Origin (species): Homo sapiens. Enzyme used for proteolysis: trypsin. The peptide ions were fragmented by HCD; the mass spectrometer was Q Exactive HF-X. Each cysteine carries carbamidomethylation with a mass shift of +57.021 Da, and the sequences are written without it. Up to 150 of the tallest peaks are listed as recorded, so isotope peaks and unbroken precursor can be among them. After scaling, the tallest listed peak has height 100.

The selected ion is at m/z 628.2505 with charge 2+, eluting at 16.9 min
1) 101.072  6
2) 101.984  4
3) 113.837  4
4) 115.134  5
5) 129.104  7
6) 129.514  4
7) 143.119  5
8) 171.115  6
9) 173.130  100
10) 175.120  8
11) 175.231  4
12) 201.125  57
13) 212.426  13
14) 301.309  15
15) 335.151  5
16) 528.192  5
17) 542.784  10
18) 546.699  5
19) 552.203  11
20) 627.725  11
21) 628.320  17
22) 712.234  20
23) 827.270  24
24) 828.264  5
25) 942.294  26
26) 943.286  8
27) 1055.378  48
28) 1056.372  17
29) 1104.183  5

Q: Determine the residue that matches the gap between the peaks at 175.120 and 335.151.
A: That is a gap of 160.031, so it matches cysteine (C) with carbamidomethylation (residue mass 160.031).

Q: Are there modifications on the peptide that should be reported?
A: Nope.

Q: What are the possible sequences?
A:
  TVLDDCGCCR, almost certain, 99%

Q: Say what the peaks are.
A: 173.13 [a2]; 175.12 [y1]; 201.13 [b2]; 335.15 [y2]; 528.19 [y8 2+]; 552.20 [y4]; 712.23 [y5]; 827.27 [y6]; 828.26 [y6 isotope]; 942.29 [y7]; 943.29 [y7 isotope]; 1055.38 [y8]; 1056.37 [y8 isotope]